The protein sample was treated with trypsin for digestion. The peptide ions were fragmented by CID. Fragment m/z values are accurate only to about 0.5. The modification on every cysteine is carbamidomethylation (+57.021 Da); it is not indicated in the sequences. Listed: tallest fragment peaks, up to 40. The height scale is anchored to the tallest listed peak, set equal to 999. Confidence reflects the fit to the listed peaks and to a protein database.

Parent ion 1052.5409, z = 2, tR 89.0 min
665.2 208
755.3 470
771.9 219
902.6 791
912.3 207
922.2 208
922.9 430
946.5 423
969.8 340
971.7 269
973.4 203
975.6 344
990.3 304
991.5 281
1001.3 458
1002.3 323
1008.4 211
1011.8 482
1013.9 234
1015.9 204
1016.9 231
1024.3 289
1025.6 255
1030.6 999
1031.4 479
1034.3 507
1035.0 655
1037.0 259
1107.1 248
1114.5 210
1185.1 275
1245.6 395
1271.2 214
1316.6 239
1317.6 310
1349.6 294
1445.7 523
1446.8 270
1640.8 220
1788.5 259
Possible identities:
- FLIGDIEASQGAFQYFGLK: near certain
Mods: none
Theoretical neutral mass: 2103.0677 Da
Mass error: -0.2 ppm
Explained intensity: 43%
Cleavages seen: 10 of 18
Precursor neutral mass: 2103.067 Da
Residues the ladder does not order: F1-L2, I3-I6, Q14-Y15, F16-K19
Peaks accounted for:
665.2 208 ?
755.3 470 y6
771.9 219 ?
902.6 791 y7
912.3 207 ?
922.2 208 ?
922.9 430 y17²⁺
946.5 423 b9
969.8 340 ?
971.7 269 ?
973.4 203 y8
975.6 344 ?
990.3 304 ?
991.5 281 ?
1001.3 458 ?
1002.3 323 ?
1008.4 211 ?
1011.8 482 ?
1013.9 234 ?
1015.9 204 ?
1016.9 231 ?
1024.3 289 ?
1025.6 255 ?
1030.6 999 y9
1031.4 479 y9+i
1034.3 507 ?
1035.0 655 ?
1037.0 259 ?
1107.1 248 ?
1114.5 210 b11-NH3
1185.1 275 ?
1245.6 395 y11
1271.2 214 ?
1316.6 239 y12
1317.6 310 ?
1349.6 294 b13
1445.7 523 y13
1446.8 270 y13+i
1640.8 220 b15
1788.5 259 ?